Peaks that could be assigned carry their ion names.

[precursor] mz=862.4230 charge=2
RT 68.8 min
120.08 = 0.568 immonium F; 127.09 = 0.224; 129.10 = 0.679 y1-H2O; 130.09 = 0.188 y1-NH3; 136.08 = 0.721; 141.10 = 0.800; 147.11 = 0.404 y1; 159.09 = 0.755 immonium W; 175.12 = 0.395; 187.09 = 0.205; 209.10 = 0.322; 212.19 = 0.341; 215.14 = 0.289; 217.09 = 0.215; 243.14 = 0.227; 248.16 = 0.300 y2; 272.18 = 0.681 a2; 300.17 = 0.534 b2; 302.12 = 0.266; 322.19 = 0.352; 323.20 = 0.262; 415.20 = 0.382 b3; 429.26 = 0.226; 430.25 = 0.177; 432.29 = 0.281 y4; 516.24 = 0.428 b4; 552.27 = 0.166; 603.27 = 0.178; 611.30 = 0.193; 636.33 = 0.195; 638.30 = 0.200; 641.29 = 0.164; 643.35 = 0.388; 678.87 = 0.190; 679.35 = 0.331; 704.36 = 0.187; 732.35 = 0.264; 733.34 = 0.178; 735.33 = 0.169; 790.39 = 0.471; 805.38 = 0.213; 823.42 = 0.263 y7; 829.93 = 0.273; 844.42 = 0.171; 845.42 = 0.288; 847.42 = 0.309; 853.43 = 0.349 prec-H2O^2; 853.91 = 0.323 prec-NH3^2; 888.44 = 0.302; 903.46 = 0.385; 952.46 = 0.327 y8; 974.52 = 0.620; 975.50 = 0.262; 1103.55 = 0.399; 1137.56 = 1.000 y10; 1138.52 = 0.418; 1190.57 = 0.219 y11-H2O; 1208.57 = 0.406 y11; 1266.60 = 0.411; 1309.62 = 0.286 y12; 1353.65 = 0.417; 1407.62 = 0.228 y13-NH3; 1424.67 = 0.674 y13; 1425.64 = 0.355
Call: LWDTAGQEEFDAITK, very high
Error: +12.4 ppm; Explained intensity: 41%; Bonds covered: 9 of 14; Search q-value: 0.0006; Observed mass: 1722.831 Da; Stretches of unproven order: L1-W2, G6-Q7, E9-D11, A12-I13

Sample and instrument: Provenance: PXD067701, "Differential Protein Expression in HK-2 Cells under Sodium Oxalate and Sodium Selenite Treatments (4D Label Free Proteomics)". The sample is from Homo sapiens. Urea lysis, FASP trypsin digestion; nanoLC (EASY nLC 1200, 30 cm C18, 150 min gradient) on Q Exactive HF-X, data-dependent acquisition, HCD top 60. Cleaved with trypsin. The fragments were produced by HCD.